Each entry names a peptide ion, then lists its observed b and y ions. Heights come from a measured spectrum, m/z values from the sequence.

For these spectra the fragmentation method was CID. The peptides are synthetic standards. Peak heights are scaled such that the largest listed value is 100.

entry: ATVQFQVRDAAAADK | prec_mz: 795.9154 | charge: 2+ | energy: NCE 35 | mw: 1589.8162
mz | Rel. Int. | annotation
262.140 | 17 | y2
272.160 | 3 | b3
331.161 | 1 | y7(2+)
333.177 | 16 | y3
400.219 | 5 | b4
404.214 | 26 | y4
409.212 | 1 | y8(2+)
458.746 | 1 | y9(2+)
465.761 | 1 | b8(2+)
475.251 | 15 | y5
522.775 | 3 | y10(2+)
523.275 | 5 | b9(2+)
546.288 | 68 | y6
547.287 | 11 | b5
594.312 | 8 | b11(2+)
596.309 | 12 | y11(2+)
629.831 | 11 | b12(2+)
660.339 | 30 | y12(2+)
661.315 | 17 | y7
665.349 | 7 | b13(2+)
675.346 | 3 | b6
709.873 | 46 | y13(2+)
722.863 | 16 | b14(2+)
760.397 | 24 | y14(2+)
774.414 | 31 | b7
817.416 | 24 | y8
916.485 | 19 | y9
930.516 | 27 | b8
1044.543 | 19 | y10
1045.542 | 100 | b9
1116.580 | 34 | b10
1187.617 | 38 | b11
1191.612 | 25 | y11
1258.654 | 50 | b12
1319.670 | 6 | y12
1329.691 | 49 | b13
1418.739 | 1 | y13
1444.718 | 51 | b14
$$$$

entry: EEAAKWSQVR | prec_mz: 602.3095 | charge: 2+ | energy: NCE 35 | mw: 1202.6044
mz | Rel. Int. | annotation
175.119 | 2 | y1
259.092 | 3 | b2
265.134 | 1 | b5(2+)
274.187 | 2 | y2
330.130 | 7 | b3
338.182 | 1 | y5(2+)
358.174 | 1 | b6(2+)
401.167 | 6 | b4
402.230 | 13 | y6(2+)
402.246 | 13 | y3
437.748 | 8 | y7(2+)
465.719 | 1 | b8(2+)
473.267 | 38 | y8(2+)
489.278 | 49 | y4
515.254 | 2 | b9(2+)
529.262 | 12 | b5
537.788 | 17 | y9(2+)
675.357 | 100 | y5
715.341 | 9 | b6
802.373 | 2 | b7
803.452 | 32 | y6
874.489 | 13 | y7
930.432 | 1 | b8
945.526 | 8 | y8
1029.500 | 4 | b9
1074.569 | 2 | y9
$$$$

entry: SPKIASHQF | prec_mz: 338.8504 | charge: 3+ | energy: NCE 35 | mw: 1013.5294
mz | Rel. Int. | annotation
157.097 | 6 | b3(2+)
166.086 | 26 | y1
185.092 | 5 | b2
213.639 | 2 | b4(2+)
216.106 | 1 | y3(2+)
249.158 | 32 | b5(2+)
259.622 | 6 | y4(2+)
292.674 | 4 | b6(2+)
294.145 | 9 | y2
295.140 | 22 | y5(2+)
313.187 | 9 | b3
361.203 | 12 | b7(2+)
425.233 | 100 | b8(2+)
426.271 | 25 | b4
431.204 | 5 | y3
464.256 | 55 | y8(2+)
497.308 | 4 | b5
518.236 | 48 | y4
584.340 | 1 | b6
589.273 | 12 | y5
702.357 | 1 | y6
721.399 | 1 | b7
$$$$

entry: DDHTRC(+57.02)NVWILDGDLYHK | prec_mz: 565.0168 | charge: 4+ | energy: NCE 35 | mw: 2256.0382
mz | Rel. Int. | annotation
187.445 | 1 | y4(3+)
209.094 | 1 | b5(3+)
224.121 | 1 | y3(2+)
231.061 | 1 | b2
235.088 | 1 | b4(2+)
262.438 | 1 | b6(3+)
280.663 | 13 | y4(2+)
283.136 | 1 | y7(3+)
284.172 | 5 | y2
300.452 | 2 | b7(3+)
313.138 | 1 | b5(2+)
333.475 | 1 | b8(3+)
338.177 | 3 | y5(2+)
358.526 | 2 | y9(3+)
366.687 | 33 | y6(2+)
368.120 | 3 | b3
393.153 | 2 | b6(2+)
395.502 | 7 | b9(3+)
420.552 | 1 | y10(3+)
424.201 | 16 | y7(2+)
433.196 | 2 | b10(3+)
447.235 | 17 | y3
450.175 | 9 | b7(2+)
453.575 | 1 | y11(3+)
469.168 | 2 | b4
470.891 | 1 | b11(3+)
480.743 | 17 | y8(2+)
491.589 | 5 | y12(3+)
499.709 | 41 | b8(2+)
509.233 | 2 | b12(3+)
528.240 | 9 | b13(3+)
560.319 | 1 | y4
592.749 | 43 | b9(2+)
596.966 | 3 | y14(3+)
604.277 | 2 | b15(3+)
625.269 | 2 | b5
630.649 | 30 | y15(3+)
649.291 | 100 | b10(2+)
675.346 | 8 | y5
676.335 | 16 | y16(3+)
679.859 | 2 | y11(2+)
705.833 | 20 | b11(2+)
714.678 | 5 | y17(3+)
732.367 | 21 | y6
736.880 | 1 | y12(2+)
763.346 | 32 | b12(2+)
785.299 | 1 | b6
791.857 | 1 | b13(2+)
816.896 | 1 | y13(2+)
847.394 | 40 | y7
849.370 | 28 | b14(2+)
899.342 | 1 | b7
905.912 | 4 | b15(2+)
945.470 | 1 | y15(2+)
960.479 | 10 | y8
987.444 | 2 | b16(2+)
998.411 | 8 | b8
1013.999 | 1 | y16(2+)
1071.513 | 1 | y17(2+)
1073.563 | 1 | y9
1184.490 | 2 | b9
1259.642 | 1 | y10
1297.574 | 1 | b10
1410.658 | 1 | b11
1525.685 | 1 | b12
$$$$

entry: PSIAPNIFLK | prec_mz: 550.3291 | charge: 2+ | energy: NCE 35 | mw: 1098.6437
mz | Rel. Int. | annotation
185.092 | 12 | b2
260.197 | 2 | y2
298.176 | 17 | b3
366.226 | 3 | y6(2+)
369.213 | 24 | b4
401.745 | 1 | y7(2+)
407.265 | 6 | y3
458.287 | 1 | y8(2+)
466.266 | 1 | b5
501.803 | 1 | y9(2+)
520.349 | 1 | y4
580.309 | 1 | b6
634.392 | 2 | y5
693.393 | 4 | b7
731.445 | 100 | y6
802.482 | 65 | y7
840.461 | 3 | b8
915.566 | 48 | y8
953.545 | 5 | b9
1002.598 | 24 | y9
$$$$

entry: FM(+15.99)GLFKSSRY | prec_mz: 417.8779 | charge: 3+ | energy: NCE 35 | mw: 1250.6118
mz | Rel. Int. | annotation
182.081 | 1 | y1
213.111 | 1 | y3(2+)
256.627 | 4 | y4(2+)
295.111 | 9 | b2
320.674 | 5 | y5(2+)
338.182 | 2 | y2
352.133 | 2 | b3
370.694 | 2 | b6(2+)
394.208 | 8 | y6(2+)
425.214 | 5 | y3
450.751 | 3 | y7(2+)
457.726 | 1 | b8(2+)
465.217 | 5 | b4
479.261 | 100 | y8(2+)
512.246 | 36 | y4
535.776 | 2 | b9(2+)
552.779 | 60 | y9(2+)
612.285 | 7 | b5
640.341 | 2 | y5
740.380 | 1 | b6
787.410 | 1 | y6
900.494 | 1 | y7
$$$$

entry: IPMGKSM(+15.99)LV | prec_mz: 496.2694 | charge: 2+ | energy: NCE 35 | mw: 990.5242
mz | Rel. Int. | annotation
211.144 | 4 | b2
231.170 | 1 | y2
264.154 | 1 | b5(2+)
297.170 | 1 | y5(2+)
342.185 | 1 | b3
378.206 | 4 | y3
381.188 | 4 | b7(2+)
391.201 | 5 | y7(2+)
399.206 | 1 | b4
437.730 | 56 | b8(2+)
439.727 | 100 | y8(2+)
527.301 | 1 | b5
593.333 | 1 | y5
614.333 | 1 | b6
650.354 | 6 | y6
761.368 | 2 | b7
781.395 | 12 | y7
874.453 | 3 | b8
878.447 | 5 | y8
$$$$

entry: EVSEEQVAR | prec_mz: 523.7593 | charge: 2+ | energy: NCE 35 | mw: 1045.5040
mz | Rel. Int. | annotation
175.119 | 27 | y1
229.118 | 17 | b2
237.145 | 1 | y4(2+)
246.156 | 88 | y2
301.666 | 1 | y5(2+)
316.150 | 2 | b3
345.224 | 63 | y3
366.188 | 6 | y6(2+)
409.704 | 100 | y7(2+)
445.193 | 6 | b4
459.238 | 4 | y8(2+)
473.283 | 66 | y4
574.235 | 5 | b5
602.326 | 74 | y5
702.294 | 4 | b6
731.368 | 17 | y6
801.362 | 7 | b7
818.400 | 75 | y7
872.400 | 9 | b8
917.469 | 1 | y8
$$$$

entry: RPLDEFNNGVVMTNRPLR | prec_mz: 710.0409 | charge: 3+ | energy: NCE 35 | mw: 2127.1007
mz | Rel. Int. | annotation
254.161 | 3 | b2
271.182 | 1 | y4(2+)
288.203 | 1 | y2
306.161 | 1 | b5(2+)
328.204 | 1 | y5(2+)
367.245 | 3 | b3
378.727 | 1 | y6(2+)
379.695 | 1 | b6(2+)
385.256 | 9 | y3
436.717 | 1 | b7(2+)
444.248 | 2 | y7(2+)
482.272 | 30 | b4
493.738 | 5 | b8(2+)
493.782 | 5 | y8(2+)
522.249 | 15 | b9(2+)
541.357 | 1 | y4
543.316 | 1 | y9(2+)
571.783 | 8 | b10(2+)
571.827 | 8 | y10(2+)
611.315 | 12 | b5
621.317 | 3 | b11(2+)
628.848 | 3 | y11(2+)
655.400 | 2 | y5
685.870 | 3 | y12(2+)
756.448 | 2 | y6
758.383 | 4 | b6
794.383 | 1 | b14(2+)
823.925 | 100 | y14(2+)
872.433 | 23 | b15(2+)
887.488 | 4 | y7
920.960 | 2 | b16(2+)
937.981 | 16 | y16(2+)
1043.490 | 12 | b9
1085.625 | 1 | y9
1142.559 | 9 | b10
1142.646 | 9 | y10
1241.627 | 3 | b11
1256.689 | 1 | y11
1370.732 | 1 | y12
1372.668 | 1 | b12
1473.715 | 1 | b13
1587.758 | 1 | b14
1646.843 | 1 | y14
$$$$

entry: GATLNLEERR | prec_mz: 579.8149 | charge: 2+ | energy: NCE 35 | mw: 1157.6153
mz | Rel. Int. | annotation
175.119 | 36 | y1
230.114 | 26 | b3
331.220 | 100 | y2
343.198 | 6 | b4
351.698 | 6 | y5(2+)
408.720 | 17 | y6(2+)
457.241 | 9 | b5
460.263 | 63 | y3
465.262 | 21 | y7(2+)
492.759 | 3 | b9(2+)
515.786 | 26 | y8(2+)
551.304 | 15 | y9(2+)
589.305 | 6 | y4
699.367 | 11 | b7
702.389 | 11 | y5
816.432 | 17 | y6
828.410 | 18 | b8
929.516 | 3 | y7
984.511 | 64 | b9
1030.564 | 3 | y8
1101.601 | 1 | y9
$$$$